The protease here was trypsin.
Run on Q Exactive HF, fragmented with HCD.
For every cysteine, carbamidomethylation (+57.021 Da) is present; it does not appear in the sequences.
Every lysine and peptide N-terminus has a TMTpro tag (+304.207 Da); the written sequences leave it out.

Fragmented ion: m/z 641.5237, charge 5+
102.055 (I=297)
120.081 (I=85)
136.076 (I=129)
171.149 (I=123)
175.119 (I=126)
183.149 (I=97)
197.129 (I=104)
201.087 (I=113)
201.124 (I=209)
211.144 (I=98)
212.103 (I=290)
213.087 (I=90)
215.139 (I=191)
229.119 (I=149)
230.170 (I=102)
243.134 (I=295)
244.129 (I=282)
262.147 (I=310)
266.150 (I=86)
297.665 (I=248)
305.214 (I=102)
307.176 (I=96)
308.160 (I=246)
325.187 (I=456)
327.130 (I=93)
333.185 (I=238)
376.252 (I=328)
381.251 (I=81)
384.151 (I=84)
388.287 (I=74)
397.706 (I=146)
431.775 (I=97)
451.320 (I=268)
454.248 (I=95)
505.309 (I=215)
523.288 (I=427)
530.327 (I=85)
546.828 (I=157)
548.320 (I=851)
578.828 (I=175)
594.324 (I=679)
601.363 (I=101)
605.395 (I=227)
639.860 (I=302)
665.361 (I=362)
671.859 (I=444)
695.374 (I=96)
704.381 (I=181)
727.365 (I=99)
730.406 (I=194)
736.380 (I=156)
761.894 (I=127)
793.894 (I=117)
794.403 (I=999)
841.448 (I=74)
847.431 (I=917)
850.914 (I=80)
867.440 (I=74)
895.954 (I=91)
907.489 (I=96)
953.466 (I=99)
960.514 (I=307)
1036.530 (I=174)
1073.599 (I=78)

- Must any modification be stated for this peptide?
  Yes. The peptide carries the following: oxidation on M2 and oxidation on M18.

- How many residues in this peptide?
  A total of 24 residues.

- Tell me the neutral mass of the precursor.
  3202.582 Da, calculated as (m/z − 1.00728) × 5.

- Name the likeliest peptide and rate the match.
  AM[+15.9949]AAEIEVVDGPNDEGEM[+15.9949]FTRPGK (0.99)

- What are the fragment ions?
  451.320 is y1, 605.395 is y3, 381.251 is y4^2, 431.775 is y5^2, 505.309 is y6^2, 578.828 is y7^2, 671.859 is y9^2, 736.380 is y10^2, 793.894 is y11^2, 850.914 is y12^2, 376.252 is b1, 523.288 is b2, 594.324 is b3, 665.361 is b4, 794.403 is b5, 907.489 is b6, 1036.530 is b7, 546.828 is y7-CH4SO^2, 639.860 is y9-CH4SO^2, 704.381 is y10-CH4SO^2, 761.894 is y11-CH4SO^2, 530.327 is b3-CH4SO, 601.363 is b4-CH4SO, 730.406 is b5-CH4SO, 327.130 is internal PND, 384.151 is internal DGPN, 102.055 is E immonium, 120.081 is F immonium, 305.214 is whole tag

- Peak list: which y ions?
  y1, y3, y4, y5, y6, y7, y9, y10, y11 and y12.